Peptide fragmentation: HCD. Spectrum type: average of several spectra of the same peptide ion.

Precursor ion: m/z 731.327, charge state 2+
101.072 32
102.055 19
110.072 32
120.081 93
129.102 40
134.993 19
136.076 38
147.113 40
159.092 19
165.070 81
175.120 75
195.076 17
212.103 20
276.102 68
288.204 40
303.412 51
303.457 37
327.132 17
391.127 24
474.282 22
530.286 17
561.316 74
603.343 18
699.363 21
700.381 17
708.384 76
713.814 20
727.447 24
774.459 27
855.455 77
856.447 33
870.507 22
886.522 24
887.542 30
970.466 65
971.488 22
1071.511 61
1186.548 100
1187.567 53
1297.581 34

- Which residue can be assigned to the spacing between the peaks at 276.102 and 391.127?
  A residue mass of 115.027, that of aspartate (D), matches the observed gap of 115.025.

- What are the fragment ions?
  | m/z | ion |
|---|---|
| 101.07 | Imm-Q |
| 120.08 | Imm-F |
| 159.09 | Imm-W |
| 175.12 | y1 |
| 212.10 | b2-64 |
| 276.10 | b2 |
| 288.20 | y2 |
| 327.13 | b3-64 |
| 391.13 | b3 |
| 474.28 | y3 |
| 561.32 | y4 |
| 708.38 | y5 |
| 855.46 | y6 |
| 856.45 | y6 isotope |
| 970.47 | y7 |
| 1071.51 | y8 |
| 1186.55 | y9 |
| 1187.57 | y9 isotope |
| 1297.58 | y10-17 |

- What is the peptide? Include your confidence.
  M(+15.99)QDTDFFSWLR
Reliability: 0.99
Not ruled out: -

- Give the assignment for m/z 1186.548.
  For m/z 1186.548, the assignment is y9: the last 9 residues (DTDFFSWLR), charge 1+.

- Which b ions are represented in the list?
  b2 and b3.